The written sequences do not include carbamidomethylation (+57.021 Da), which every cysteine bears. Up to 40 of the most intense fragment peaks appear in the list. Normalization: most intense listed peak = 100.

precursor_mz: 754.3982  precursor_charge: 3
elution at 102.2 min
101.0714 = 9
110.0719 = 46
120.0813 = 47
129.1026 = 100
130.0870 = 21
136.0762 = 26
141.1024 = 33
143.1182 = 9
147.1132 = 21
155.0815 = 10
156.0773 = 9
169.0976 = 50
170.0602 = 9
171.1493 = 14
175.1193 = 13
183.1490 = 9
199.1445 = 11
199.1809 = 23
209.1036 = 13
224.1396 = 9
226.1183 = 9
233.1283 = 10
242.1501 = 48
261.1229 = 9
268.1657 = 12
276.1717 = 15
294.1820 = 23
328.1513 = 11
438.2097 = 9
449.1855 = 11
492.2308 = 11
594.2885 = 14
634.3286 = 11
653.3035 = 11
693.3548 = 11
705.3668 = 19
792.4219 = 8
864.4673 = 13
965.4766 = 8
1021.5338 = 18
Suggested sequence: PAVTQHAPYFKGTAVVNGEFK 99%
Mods: none | Error: +3.9 ppm | Explained intensity: 73% | Protein's organism: Homo sapiens | Residues the ladder does not order: P1-A2, T4-H6, P8-Y9, F10-K11, G12-A14, N17-E19
Marked peaks: 101.0714 [Imm-Q], 110.0719 [Imm-H], 120.0813 [Imm-F], 129.1026 [y(1)-H2O], 130.0870 [y(1)-NH3], 136.0762 [Imm-Y], 141.1024 [a(2)], 147.1132 [y(1)], 169.0976 [b(2)], 171.1493 [internal-VV-CO], 199.1445 [internal-VV], 209.1036 [internal-HA], 233.1283 [internal-PY-CO], 261.1229 [internal-PY], 268.1657 [b(3)], 276.1717 [y(2)-H2O], 294.1820 [y(2)], 438.2097 [internal-TQHA], 594.2885 [y(5)], 634.3286 [b(6)], 693.3548 [y(6)], 705.3668 [b(7)], 792.4219 [y(7)], 965.4766 [b(9)], 1021.5338 [y(10)]

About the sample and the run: The sample was obtained from Homo sapiens. Recorded for this sample: material: peripheral blood mononuclear cells; treatment: inflammatory stimulation; extract: cytoplasmic protein fraction; method: Q Exactive, shotgun LC-MS/MS. Fragmentation was carried out by HCD.